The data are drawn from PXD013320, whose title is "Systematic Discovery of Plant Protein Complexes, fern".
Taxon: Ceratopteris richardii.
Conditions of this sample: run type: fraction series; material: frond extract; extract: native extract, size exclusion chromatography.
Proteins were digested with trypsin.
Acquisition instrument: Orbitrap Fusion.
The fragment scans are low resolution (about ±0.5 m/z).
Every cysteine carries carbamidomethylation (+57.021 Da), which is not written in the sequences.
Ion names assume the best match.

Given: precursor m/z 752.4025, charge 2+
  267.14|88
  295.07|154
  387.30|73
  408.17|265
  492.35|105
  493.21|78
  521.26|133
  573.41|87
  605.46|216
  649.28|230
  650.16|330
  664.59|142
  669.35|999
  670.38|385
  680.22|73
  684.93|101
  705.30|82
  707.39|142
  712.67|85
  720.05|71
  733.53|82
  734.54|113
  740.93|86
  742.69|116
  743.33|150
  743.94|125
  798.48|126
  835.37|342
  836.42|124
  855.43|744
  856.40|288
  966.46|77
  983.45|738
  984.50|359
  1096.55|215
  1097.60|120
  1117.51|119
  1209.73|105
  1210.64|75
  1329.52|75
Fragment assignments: 267.14 (a2), 295.07 (b2), 387.30 (y3), 408.17 (b3), 492.35 (y9^2+), 521.26 (b4), 605.46 (y11^2+), 649.28 (b5), 669.35 (y6), 670.38 (y6 13C), 743.33 (prec-18^2+), 798.48 (y7), 835.37 (b7), 836.42 (b7 13C), 855.43 (y8), 856.40 (y8 13C), 966.46 (y9-17), 983.45 (y9), 984.50 (y9 13C), 1096.55 (y10), 1097.60 (y10 13C), 1117.51 (b10), 1209.73 (y11), 1210.64 (y11 13C), 1329.52 (b12)
Rank 1: YMLIQGEPGQVIR
Confidence: secure, 99%
Mods: none
Formula: C67H110N18O19S
Calculated mass: 1502.7915 Da
Error: -0.7 ppm
Explained intensity: 79%
Bonds covered: 8 of 12
Source protein: Profilin (KP509_09G056300, A0A8T2U1G6)
Residues the ladder does not order: Y1-M2, P8-Q10, V11-I12